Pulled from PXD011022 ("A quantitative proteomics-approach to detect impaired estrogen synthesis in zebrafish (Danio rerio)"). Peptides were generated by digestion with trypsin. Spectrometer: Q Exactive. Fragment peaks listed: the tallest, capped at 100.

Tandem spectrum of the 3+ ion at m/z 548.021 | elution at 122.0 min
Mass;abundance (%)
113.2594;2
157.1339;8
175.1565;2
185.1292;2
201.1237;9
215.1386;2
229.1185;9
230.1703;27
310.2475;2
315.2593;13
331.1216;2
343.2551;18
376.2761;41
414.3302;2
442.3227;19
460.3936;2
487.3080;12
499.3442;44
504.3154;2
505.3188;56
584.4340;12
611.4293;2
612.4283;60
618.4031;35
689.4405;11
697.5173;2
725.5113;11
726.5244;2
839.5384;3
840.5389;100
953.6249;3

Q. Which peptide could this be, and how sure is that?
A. (tmt)-LVGLLDLALEK(tmt) 0.99

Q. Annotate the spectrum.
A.
840.5389: b6
612.4283: b4
505.3188: y2
499.3442: b3
376.2761: y1
618.4031: y3
230.1703: cleaved tag
442.3227: b2
343.2551: b1
315.2593: a1
584.4340: a4
487.3080: y2-18
725.5113: b5
689.4405: y4
229.1185: internal LD
201.1237: internal LD-28
157.1339: internal LA-28
953.6249: b7
414.3302: a2
697.5173: a5
185.1292: internal LA

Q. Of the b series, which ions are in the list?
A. b1, b2, b3, b4, b5, b6 and b7.